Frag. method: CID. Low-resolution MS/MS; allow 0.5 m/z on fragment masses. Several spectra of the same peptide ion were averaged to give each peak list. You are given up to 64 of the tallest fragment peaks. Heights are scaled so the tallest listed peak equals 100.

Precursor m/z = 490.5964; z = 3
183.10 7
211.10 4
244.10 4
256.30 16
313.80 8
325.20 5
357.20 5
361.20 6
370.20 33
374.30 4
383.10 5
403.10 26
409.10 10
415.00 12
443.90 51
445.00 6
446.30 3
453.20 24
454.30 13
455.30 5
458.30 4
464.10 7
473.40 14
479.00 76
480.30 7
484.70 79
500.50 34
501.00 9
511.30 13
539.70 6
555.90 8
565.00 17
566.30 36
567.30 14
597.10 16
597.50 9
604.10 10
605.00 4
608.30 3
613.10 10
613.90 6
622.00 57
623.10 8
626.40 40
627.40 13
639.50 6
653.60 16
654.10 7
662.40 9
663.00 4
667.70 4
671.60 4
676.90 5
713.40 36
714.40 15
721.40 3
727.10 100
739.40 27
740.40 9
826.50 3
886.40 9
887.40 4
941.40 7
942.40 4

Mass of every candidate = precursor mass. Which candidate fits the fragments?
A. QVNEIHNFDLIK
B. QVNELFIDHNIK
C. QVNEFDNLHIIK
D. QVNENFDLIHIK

Which one? B, QVNELFIDHNIK.

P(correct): 0.99
Assignments:
- y3, 374.30
- y4, 511.30
- y4²⁺, 256.30
- y5, 626.40
- y5²⁺, 313.80
- y6, 739.40
- y6²⁺, 370.20
- y7, 886.40
- y7²⁺, 443.90
- y8²⁺, 500.50
- y9²⁺, 565.00
- y10²⁺, 622.00
- y10³⁺, 415.00
- y11²⁺, 671.60
- b8²⁺, 480.30
- y5-H2O, 608.30
- b2-NH3, 211.10
- b3-NH3, 325.20
- b4-H2O, 453.20
- b5-H2O, 566.30
- b7-H2O, 826.50
- b11-H2O²⁺, 653.60
- b11²⁺ or y11-H2O²⁺, 662.40
- precursor-H2O³⁺, 484.70
- y5 13C, 627.40
- y6 13C, 740.40
- y7 13C, 887.40